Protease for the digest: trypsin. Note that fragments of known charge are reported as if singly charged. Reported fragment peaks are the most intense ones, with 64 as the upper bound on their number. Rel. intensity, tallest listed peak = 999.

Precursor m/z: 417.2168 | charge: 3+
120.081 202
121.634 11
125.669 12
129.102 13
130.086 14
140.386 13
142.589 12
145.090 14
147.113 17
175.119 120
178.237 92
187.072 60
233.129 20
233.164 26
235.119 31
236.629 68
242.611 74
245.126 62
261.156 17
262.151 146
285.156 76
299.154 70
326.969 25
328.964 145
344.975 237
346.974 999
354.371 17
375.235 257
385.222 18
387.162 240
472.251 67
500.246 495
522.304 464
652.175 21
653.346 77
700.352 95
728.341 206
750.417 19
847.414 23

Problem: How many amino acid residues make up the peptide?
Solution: Its length is 10 residues.

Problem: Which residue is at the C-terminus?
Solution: Arginine, R.

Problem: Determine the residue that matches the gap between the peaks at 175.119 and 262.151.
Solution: For a gap of 87.032, the match is serine (S), with residue mass 87.032.

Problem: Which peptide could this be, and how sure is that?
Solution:
1) DDRLPMFLSR (0.99)

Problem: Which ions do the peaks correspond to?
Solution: b4 = 500.246; y4 = 522.304; y3 = 375.235; b3 = 387.162; b6 = 728.341; immonium F = 120.081; y2 = 262.151; y1 = 175.119; y5 = 653.346; b5^2 = 299.154; a4 = 472.251; y2-NH3 = 245.126; int(DRL) = 385.222

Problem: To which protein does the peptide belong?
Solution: Cytosolic purine 5'-nucleotidase isoform X1 (LOC118276080, A0A9R0DEE4, Spodoptera frugiperda), residues 282 to 291; it is shared, with other genes numbering 2.

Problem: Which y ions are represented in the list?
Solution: y1, y2, y3, y4 and y5.

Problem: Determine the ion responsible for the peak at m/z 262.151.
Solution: m/z 262.151 is assigned as y2, that is, the last 2 residues (SR), charge 1+.

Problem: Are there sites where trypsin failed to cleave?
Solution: 1 in total, after R3.